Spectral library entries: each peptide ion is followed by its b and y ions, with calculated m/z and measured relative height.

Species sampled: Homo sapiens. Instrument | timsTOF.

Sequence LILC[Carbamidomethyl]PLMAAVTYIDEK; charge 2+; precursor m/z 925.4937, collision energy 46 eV
276.155 655 y2
340.259 795 b3
391.182 795 y3
500.290 118 b4
504.266 473 y4
597.343 612 b5
667.330 644 y5
710.427 526 b6
768.377 999 y6
867.446 419 y7
938.483 311 y8
1009.520 902 y9
1140.561 107 y10
1253.645 387 y11
1350.697 559 y12

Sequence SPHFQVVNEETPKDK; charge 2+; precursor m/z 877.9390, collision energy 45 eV
322.151 433 b3
469.219 250 b4
487.287 999 y4
588.335 279 y5
597.278 455 b5
717.378 448 y6
795.415 992 b7
960.463 294 y8
1059.532 309 y9
1158.600 279 y10
1268.591 257 b11
1286.659 154 y11

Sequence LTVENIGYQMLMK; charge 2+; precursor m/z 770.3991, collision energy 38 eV
443.250 467 b4
557.293 215 b5
650.336 275 y5
670.377 261 b6
813.400 219 y6
870.421 999 y7
983.505 205 y8
1018.520 271 b9
1097.548 47 y9
1262.645 112 b11
1325.659 318 y11

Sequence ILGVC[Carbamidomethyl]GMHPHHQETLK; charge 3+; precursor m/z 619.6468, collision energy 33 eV
284.197 387 b3
361.245 268 y3
563.791 494 y9²⁺
618.346 184 y5
620.297 333 b11²⁺
737.838 541 y12²⁺
748.848 589 b13²⁺
755.405 547 y6
787.372 434 y13²⁺
815.883 999 y14²⁺
872.424 797 y15²⁺
892.464 172 y7
989.516 410 y8
1126.575 291 y9

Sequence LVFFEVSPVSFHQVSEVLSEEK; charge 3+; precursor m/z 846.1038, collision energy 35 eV
360.228 293 b3
405.198 331 y3
507.297 280 b4
605.314 623 y5
636.339 541 b5
642.825 414 y11²⁺
704.383 395 y6
735.408 185 b6
759.875 452 y13²⁺
809.410 382 y14²⁺
822.440 465 b7
857.936 229 y15²⁺
901.452 630 y16²⁺
920.457 356 y8
950.986 375 y17²⁺
1015.507 433 y18²⁺
1089.042 662 y19²⁺
1147.584 452 y10
1162.576 999 y20²⁺

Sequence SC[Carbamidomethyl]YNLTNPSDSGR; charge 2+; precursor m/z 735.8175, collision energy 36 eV
319.172 877 y3
618.284 999 y6
638.260 577 b5
833.375 577 y8
853.351 766 b7
946.459 377 y9

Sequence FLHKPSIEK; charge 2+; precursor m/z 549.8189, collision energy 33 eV
276.155 517 y2
398.219 431 b3
476.271 861 y4
526.314 706 b4
573.324 999 y5
623.366 344 b5
701.419 612 y6
710.398 77 b6
823.482 439 b7
838.478 456 y7

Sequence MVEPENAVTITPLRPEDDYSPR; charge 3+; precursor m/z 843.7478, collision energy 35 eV
360.159 625 b3
522.267 442 y4
637.294 530 y5
700.297 150 b6
771.334 523 b7
830.420 204 y14²⁺
879.955 727 y15²⁺
1085.542 394 y19²⁺
1086.020 999 b19²⁺
1199.598 517 y21²⁺